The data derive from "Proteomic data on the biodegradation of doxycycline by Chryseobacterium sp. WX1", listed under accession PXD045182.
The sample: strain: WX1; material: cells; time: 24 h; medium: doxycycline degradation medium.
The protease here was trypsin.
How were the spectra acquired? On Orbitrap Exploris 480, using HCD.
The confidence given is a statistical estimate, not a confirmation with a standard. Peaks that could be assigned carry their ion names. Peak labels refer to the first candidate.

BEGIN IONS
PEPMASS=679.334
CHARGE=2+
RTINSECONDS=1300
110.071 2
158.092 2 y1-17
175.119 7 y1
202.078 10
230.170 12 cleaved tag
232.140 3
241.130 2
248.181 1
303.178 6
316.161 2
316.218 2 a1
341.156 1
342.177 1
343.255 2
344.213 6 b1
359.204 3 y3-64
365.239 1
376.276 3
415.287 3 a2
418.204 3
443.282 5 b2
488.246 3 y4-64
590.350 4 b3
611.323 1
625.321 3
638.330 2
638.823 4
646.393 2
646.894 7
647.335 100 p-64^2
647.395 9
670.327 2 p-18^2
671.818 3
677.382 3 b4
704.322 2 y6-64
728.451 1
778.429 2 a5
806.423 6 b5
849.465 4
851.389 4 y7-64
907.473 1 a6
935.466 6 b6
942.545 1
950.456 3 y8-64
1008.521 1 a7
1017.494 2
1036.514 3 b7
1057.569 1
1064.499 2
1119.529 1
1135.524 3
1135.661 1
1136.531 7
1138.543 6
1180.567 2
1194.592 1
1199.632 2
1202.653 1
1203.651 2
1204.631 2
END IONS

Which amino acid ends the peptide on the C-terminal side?
Arginine, R.

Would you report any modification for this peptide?
Yes, the peptide bears a TMT 6/10/11-plex tag on the N-terminus and oxidation on M8.

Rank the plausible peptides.
1. [+229.1629]-NVFSEETM[+15.9949]R	firm